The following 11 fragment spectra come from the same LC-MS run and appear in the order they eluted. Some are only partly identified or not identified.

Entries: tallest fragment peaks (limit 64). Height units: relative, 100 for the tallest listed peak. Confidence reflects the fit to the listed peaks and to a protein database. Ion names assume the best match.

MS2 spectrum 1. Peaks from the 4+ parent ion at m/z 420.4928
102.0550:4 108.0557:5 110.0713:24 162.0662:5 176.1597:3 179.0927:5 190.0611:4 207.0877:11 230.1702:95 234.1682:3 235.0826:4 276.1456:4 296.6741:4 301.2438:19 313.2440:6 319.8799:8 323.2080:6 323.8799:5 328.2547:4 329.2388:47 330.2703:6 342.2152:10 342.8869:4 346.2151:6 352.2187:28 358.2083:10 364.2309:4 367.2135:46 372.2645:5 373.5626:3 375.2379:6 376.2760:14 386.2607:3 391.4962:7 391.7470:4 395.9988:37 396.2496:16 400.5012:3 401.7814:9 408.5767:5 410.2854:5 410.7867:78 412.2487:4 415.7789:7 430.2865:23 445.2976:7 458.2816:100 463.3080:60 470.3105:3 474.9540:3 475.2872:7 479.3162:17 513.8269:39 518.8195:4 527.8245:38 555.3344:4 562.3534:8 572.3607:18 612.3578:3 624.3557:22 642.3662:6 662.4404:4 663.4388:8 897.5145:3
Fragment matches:
y1 376.28
y2 463.31
y3++ 410.79
y4++ 479.32
y4+++ 319.88
b1 329.24
b2 458.28
b3 555.33
y2-H2O 445.30
y3-H2O++ 401.78
y4-H2O++ 470.31
y5-H3PO4++ 513.83
y6-H3PO4++ 562.35
b4-H3PO4 624.36
a1 301.24
a2 430.29
prec-H3PO4++++ 396.00
E immonium 102.06
H immonium 110.07
cleaved tag 230.17
prec-H3PO4++++ iso1 396.25
Assignment: (tmt)-VEPS(ph)HK(tmt)SK(tmt) (prob. 0.95)

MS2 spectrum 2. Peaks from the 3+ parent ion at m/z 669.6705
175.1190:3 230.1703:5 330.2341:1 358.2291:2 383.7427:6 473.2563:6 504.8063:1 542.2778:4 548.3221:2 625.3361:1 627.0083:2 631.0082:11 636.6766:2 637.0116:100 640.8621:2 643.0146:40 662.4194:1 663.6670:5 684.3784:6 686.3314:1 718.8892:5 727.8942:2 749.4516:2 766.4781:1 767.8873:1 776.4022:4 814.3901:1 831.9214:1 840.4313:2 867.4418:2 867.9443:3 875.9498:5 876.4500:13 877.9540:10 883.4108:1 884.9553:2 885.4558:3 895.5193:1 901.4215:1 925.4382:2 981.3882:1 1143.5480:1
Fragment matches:
y1 175.12
y4 766.48
y4++ 383.74
y5 895.52
y6++ 504.81
y7++ 548.32
y9++ 640.86
y10++ 684.38
b1 358.23
b2 473.26
y3-NH3 662.42
y4-NH3 749.45
y11-H3PO4++ 718.89
y12-H3PO4++ 776.40
b3-H3PO4 542.28
b5-H3PO4 686.33
b6-H3PO4 814.39
b7-H3PO4 901.42
b7-H2O 981.39
b9-H3PO4 1143.55
a1 330.23
prec-H3PO4+++ 637.01
prec-H2O+++ 663.67
cleaved tag 230.17
Assignment: (tmt)-QDS(ph)SGQSLESFK(tmt)R (prob. 0.95)
Source protein: Myosin-binding protein C, fast-type (Mybpc2, Q5XKE0) | Organism: Mus musculus

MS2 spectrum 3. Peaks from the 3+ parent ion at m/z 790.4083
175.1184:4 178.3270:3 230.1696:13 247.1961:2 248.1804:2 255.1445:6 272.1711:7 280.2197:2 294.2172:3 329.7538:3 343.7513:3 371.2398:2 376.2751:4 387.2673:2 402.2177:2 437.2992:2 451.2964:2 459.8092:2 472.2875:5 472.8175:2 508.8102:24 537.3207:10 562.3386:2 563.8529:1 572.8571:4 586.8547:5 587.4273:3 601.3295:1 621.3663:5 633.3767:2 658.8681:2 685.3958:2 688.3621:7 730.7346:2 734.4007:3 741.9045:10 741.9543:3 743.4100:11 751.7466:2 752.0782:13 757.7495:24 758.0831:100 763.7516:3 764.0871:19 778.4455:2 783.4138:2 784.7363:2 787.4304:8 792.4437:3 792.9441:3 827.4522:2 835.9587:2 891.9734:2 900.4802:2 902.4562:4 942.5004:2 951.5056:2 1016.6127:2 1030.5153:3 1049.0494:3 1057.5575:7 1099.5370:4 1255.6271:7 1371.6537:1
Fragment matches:
y1 175.12
y2 272.17
y3 371.24
y4 472.29
y5 601.33
y6 688.36
y7 787.43
y8 902.46
y9 1030.52
b1 587.43
b1++ 294.22
b2++ 343.75
b3++ 387.27
b4++ 451.30
b5 1016.61
b5++ 508.81
b6++ 537.32
b7++ 586.85
y2-NH3 255.14
y10-H3PO4 1099.54
y12-H3PO4 1255.63
b8-H3PO4++ 621.37
b9-H3PO4++ 685.40
b11-H3PO4++ 792.44
b12-H3PO4++ 835.96
b13-H3PO4++ 900.48
prec-H3PO4+++ 757.75
prec-NH3+++ 784.74
cleaved tag 230.17
b11-H3PO4++ iso1 792.94
Assignment: (tmt)-K(tmt)VSQDGVS(ph)QDVSETVPR (prob. 0.99)

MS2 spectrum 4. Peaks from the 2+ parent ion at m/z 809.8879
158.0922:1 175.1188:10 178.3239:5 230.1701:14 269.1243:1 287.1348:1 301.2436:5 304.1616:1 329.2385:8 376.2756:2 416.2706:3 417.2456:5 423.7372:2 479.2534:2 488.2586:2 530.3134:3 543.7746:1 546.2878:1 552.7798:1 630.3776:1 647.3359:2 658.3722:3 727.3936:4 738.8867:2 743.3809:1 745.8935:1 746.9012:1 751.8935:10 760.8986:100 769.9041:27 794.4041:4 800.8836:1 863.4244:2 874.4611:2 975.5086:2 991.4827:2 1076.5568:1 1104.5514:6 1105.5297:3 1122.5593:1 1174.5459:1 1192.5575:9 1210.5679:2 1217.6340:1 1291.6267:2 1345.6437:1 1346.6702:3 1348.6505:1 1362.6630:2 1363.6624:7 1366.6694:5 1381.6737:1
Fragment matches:
y1 175.12
y2 304.16
y3 417.25
y4 546.29
y5 647.34
y6 794.40
b1 329.24
b2 416.27
b3 530.31
b4 658.37
y1-NH3 158.09
y2-NH3 287.13
y7-H3PO4 863.42
y8-H3PO4 991.48
y9-H3PO4 1105.53
y10-H3PO4 1192.56
b5-H3PO4 727.39
b6-H3PO4 874.46
b7-H3PO4 975.51
b8-H3PO4 1104.55
b9-H3PO4 1217.63
b10-H3PO4 1346.67
a1 301.24
a4 630.38
prec-H3PO4++ 760.90
prec-H2O++ 800.88
cleaved tag 230.17
Assignment: (tmt)-VSNQS(ph)FTEIER (prob. 0.99)
Source protein: ADP-ribosylation factor GTPase-activating protein 2 (Arfgap2, Q99K28) | Organism: Mus musculus

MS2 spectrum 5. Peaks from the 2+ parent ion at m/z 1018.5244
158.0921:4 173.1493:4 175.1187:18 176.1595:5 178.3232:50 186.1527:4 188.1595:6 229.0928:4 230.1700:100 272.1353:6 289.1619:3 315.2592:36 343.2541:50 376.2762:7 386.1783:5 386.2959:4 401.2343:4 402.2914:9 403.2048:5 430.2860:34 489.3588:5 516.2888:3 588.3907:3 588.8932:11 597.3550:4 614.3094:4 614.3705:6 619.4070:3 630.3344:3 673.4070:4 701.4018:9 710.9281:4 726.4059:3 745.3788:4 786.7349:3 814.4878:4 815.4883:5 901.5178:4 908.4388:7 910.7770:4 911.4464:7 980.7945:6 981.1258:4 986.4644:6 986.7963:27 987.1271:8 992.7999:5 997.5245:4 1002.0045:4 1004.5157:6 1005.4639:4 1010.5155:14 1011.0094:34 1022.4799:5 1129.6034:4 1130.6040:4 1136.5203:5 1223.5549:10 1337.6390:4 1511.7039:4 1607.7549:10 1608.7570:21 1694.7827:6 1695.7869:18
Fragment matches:
y1 175.12
y2 289.16
y3 403.20
y4 516.29
y5 630.33
b1 343.25
b2 430.29
b4 614.37
b5 701.40
b6 814.49
b7 901.52
b9 1129.60
y1-NH3 158.09
y2-NH3 272.14
y3-NH3 386.18
a1 315.26
a2 402.29
a5 673.41
cleaved tag 230.17
b9 iso1 1130.60
Assignment: (tmt)-ISPSSLSNNYNNINNR (prob. 0.99)
Source protein: Ubiquitin carboxyl-terminal hydrolase 15 (Usp15, Q8R5H1) | Organism: Mus musculus

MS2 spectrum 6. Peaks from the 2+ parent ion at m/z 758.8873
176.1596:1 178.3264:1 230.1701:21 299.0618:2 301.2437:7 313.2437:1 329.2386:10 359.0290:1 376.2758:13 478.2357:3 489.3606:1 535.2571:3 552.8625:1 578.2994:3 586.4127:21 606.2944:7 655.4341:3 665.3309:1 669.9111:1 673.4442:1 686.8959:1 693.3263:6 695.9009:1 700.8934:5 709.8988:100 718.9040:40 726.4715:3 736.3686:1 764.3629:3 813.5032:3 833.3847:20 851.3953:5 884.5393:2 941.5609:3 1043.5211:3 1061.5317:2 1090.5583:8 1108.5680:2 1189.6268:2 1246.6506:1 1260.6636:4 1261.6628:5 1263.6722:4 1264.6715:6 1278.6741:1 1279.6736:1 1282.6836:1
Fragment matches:
y1 376.28
y2 489.36
y3 586.41
b1 329.24
b2 478.24
b3 535.26
b4 606.29
b5 693.33
b6 764.36
y4-H3PO4 655.43
y5-H3PO4 726.47
y6-H3PO4 813.50
y7-H3PO4 884.54
y8-H3PO4 941.56
y9-H3PO4 1090.56
b7-H3PO4 833.38
b9-H3PO4 1043.52
a1 301.24
a4 578.30
a5 665.33
a6 736.37
prec-H3PO4++ 709.90
cleaved tag 230.17
Assignment: (tmt)-VC(mmts)GASAS(ph)PLK(tmt) (prob. 0.99)
Source protein: Myomesin 2 (Myom2, Q14BI5) | Organism: Mus musculus

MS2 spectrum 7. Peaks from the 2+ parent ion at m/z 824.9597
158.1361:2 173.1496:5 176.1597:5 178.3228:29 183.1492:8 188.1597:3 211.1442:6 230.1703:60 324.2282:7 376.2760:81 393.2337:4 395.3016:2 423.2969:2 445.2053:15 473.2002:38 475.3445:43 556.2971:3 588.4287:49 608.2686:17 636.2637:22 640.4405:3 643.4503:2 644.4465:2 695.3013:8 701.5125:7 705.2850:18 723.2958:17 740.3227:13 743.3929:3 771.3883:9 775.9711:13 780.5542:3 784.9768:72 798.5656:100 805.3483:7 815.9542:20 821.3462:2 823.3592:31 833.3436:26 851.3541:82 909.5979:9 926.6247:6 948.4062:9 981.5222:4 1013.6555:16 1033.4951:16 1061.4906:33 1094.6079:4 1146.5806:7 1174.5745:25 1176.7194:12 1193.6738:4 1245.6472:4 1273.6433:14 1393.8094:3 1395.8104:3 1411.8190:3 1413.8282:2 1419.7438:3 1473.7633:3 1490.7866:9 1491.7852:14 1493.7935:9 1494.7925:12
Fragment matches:
y1 376.28
y2 475.34
y3 588.43
y4 701.51
y5 798.57
y6 926.62
y7 1013.66
y8 1176.72
b1 473.20
b2 636.26
b3 723.30
b4 851.35
b5 948.41
b6 1061.49
b7 1174.57
b8 1273.64
y6-NH3 909.60
b3-H2O 705.29
b4-H2O 833.34
a1 445.21
a2 608.27
a3 695.30
a4 823.36
a6 1033.50
a7 1146.58
a8 1245.65
prec-H3PO4++ 775.97
prec-H2O++ 815.95
int(PI-CO) 183.15
int(PI) 211.14
int(PIL) 324.23
int(PILV) 423.30
cleaved tag 230.17
Assignment: (tmt)-Y(ph)YSQPILVK(tmt) (prob. 0.99)
Source protein: Myosin-binding protein C, slow-type (Mybpc1, A0A571BEN1) | Organism: Mus musculus

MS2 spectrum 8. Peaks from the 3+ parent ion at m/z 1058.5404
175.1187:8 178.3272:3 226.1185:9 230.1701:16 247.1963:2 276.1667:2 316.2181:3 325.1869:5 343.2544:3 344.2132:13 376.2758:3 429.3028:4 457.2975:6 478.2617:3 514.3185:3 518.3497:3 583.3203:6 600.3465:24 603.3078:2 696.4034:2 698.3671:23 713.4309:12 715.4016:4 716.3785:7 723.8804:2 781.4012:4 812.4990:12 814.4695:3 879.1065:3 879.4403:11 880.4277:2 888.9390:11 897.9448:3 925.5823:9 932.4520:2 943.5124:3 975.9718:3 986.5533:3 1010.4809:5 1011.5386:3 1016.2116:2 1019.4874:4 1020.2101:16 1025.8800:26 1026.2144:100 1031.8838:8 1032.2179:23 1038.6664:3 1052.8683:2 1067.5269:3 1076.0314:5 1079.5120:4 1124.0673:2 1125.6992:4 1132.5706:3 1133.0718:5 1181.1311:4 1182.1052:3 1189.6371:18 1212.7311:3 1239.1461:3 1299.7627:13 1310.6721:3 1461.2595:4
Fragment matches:
y1 175.12
y2 276.17
y5 600.35
y6 713.43
y7 812.50
y8 925.58
y9 1038.67
y10 1125.70
y11 1212.73
y12 1299.76
y21++ 1189.64
b1 344.21
b2 457.30
b3 514.32
y5-NH3 583.32
y6-NH3 696.40
y21-NH3++ 1181.13
b5-H3PO4 698.37
b7-H3PO4++ 478.26
b9-H3PO4++ 603.31
b11-H3PO4++ 723.88
b14-H3PO4++ 888.94
b15-H3PO4++ 932.45
b16-H3PO4++ 975.97
b17-H3PO4++ 1019.49
b18-H3PO4++ 1076.03
b19-H3PO4++ 1132.57
b20-H3PO4++ 1182.11
a1 316.22
a2 429.30
prec-H3PO4+++ 1025.88
prec-NH3+++ 1052.87
int(PQ) 226.12
int(PQV) 325.19
cleaved tag 230.17
b19-H3PO4++ iso1 1133.07
Assignment: (tmt)-NLGS(ph)DTRYSIQNTDSSSLLVIPQVTR (prob. 0.50); or (tmt)-NLGSDT(ph)RYSIQNTDSSSLLVIPQVTR (prob. 0.35); or (tmt)-NLGSDTRYS(ph)IQNTDSSSLLVIPQVTR (prob. 0.10)
Source protein: Titin (Ttn, A2ASS6) | Organism: Mus musculus

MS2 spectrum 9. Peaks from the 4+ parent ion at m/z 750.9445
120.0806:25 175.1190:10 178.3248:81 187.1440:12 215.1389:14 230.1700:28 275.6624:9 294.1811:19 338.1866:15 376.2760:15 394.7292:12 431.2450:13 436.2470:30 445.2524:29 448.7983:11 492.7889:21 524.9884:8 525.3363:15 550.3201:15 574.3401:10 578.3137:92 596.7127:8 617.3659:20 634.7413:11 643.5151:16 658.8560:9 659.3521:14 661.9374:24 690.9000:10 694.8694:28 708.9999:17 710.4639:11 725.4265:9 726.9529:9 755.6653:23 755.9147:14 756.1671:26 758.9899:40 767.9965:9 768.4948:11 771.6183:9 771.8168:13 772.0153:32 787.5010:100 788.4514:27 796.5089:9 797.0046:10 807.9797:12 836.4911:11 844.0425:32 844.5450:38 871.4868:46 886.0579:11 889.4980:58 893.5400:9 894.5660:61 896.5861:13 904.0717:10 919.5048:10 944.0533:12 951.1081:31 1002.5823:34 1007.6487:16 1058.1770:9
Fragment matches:
y1 175.12
y6 896.59
y6++ 448.80
y10++ 807.98
y11++ 836.49
b2 431.25
b3 578.31
b5 788.45
b6 889.50
b7 1002.58
y8-H3PO4++ 661.94
y9-H3PO4++ 710.46
y10-H3PO4++ 758.99
y11-H3PO4++ 787.50
y12-H3PO4++ 844.04
y13-H3PO4++ 894.57
y14-H3PO4++ 951.11
y15-H3PO4++ 1007.65
y16-H3PO4++ 1058.18
b6-H2O 871.49
a3 550.32
int(IT-CO) 187.14
int(IT) 215.14
F immonium 120.08
cleaved tag 230.17
y12-H3PO4++ iso1 844.55
Assignment: (tmt)-NSFPITIITLGPPS(ph)K(tmt)PK(tmt)GPIR (prob. 0.99)
Source protein: Titin (Ttn, A2ASS6) | Organism: Mus musculus

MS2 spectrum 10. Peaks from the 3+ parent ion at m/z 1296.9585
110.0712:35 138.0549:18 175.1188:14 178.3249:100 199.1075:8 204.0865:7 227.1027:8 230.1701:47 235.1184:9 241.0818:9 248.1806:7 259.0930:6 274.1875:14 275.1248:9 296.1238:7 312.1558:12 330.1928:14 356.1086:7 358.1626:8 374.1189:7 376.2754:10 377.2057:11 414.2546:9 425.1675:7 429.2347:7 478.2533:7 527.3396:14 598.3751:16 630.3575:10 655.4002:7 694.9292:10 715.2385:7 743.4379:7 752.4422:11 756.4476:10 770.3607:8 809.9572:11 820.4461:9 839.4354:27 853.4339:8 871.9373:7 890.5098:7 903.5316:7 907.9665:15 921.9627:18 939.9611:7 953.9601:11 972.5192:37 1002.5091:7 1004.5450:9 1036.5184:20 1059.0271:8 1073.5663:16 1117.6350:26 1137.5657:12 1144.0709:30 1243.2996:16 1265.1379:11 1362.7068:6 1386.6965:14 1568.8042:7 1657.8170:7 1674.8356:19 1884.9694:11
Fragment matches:
y1 175.12
y2 274.19
y5 630.36
y6 743.44
y7 890.51
y8 1004.55
y9 1117.64
y14 1674.84
y16 1884.97
b1 377.21
b2 478.25
b6 820.45
b8 1036.52
b9 1137.57
y14-NH3 1657.82
y17-H2O++ 1002.51
b2-CH4SO 414.25
b3-CH4SO 527.34
b4-CH4SO 598.38
b5-CH4SO 655.40
b6-CH4SO 756.45
b8-CH4SO 972.52
b9-CH4SO 1073.57
b16-H3PO4++ 953.96
b18-H3PO4++ 1059.03
int(EED-H2O) 356.11
int(EDI) 358.16
int(EED) 374.12
H immonium 110.07
cleaved tag 230.17
Assignment: (tmt)-M(ox)TIAGTTDTPT(ph)DVTHHPIPSEEDINFILNEVR (prob. 0.50); or (tmt)-M(ox)TIAGTTDTPTDVT(ph)HHPIPSEEDINFILNEVR (prob. 0.30); or (tmt)-M(ox)TIAGTTDT(ph)PTDVTHHPIPSEEDINFILNEVR (prob. 0.10)
Source protein: Glycerol-3-phosphate dehydrogenase, mitochondrial (Gpd2, Q64521) | Organism: Mus musculus

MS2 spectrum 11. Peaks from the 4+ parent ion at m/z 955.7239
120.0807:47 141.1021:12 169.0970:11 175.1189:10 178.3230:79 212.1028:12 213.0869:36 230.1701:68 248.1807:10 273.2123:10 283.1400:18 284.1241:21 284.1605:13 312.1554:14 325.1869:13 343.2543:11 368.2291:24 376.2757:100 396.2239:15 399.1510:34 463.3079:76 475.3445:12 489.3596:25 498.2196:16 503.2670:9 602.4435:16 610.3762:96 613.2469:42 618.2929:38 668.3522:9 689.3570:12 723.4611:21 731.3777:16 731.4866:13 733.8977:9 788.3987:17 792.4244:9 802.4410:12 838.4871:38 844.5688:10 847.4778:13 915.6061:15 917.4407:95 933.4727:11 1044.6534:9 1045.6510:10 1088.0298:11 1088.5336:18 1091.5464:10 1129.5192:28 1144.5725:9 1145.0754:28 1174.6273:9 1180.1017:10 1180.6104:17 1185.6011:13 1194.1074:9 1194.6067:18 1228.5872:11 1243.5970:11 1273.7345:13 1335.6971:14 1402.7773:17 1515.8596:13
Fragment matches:
y1 376.28
y2 463.31
y3 610.38
y4 723.46
y5 838.49
y10 1335.70
y10++ 668.35
b3 503.27
b4 618.29
b5 731.38
b6 788.40
b7 917.44
b9 1129.52
b10 1228.59
b19-H3PO4++ 1088.03
b20-H3PO4++ 1144.57
b21-H3PO4++ 1194.11
a1 273.21
int(AP-CO) 141.10
int(AP) 169.10
int(PD) 213.09
int(GEP) 284.12
int(PDV) 312.16
int(GEPD) 399.15
int(PADDV) 498.22
int(PADDVD) 613.25
F immonium 120.08
cleaved tag 230.17
b19-H3PO4++ iso1 1088.53
b21-H3PO4++ iso1 1194.61
Assignment: (tmt)-ASDDLGEPDVFATAPFRS(ph)SLVPADDVDIFSK(tmt) (prob. 0.40); or (tmt)-ASDDLGEPDVFATAPFRSS(ph)LVPADDVDIFSK(tmt) (prob. 0.30); or (tmt)-ASDDLGEPDVFAT(ph)APFRSSLVPADDVDIFSK(tmt) (prob. 0.30)

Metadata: Sample origin: Mus musculus. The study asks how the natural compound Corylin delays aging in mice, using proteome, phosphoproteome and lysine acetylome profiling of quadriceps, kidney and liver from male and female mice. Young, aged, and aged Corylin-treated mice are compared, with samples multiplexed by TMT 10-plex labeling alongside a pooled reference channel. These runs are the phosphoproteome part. Experimental condition: strain: C57BL/6J; material: quadriceps muscle; extract: TiO2 phosphopeptide enrichment (acetyl-lysine flow-through); sex: male; mixed groups: young, aged, aged + Corylin, pooled reference. The protease here was trypsin. The instrument used was Orbitrap Fusion Lumos.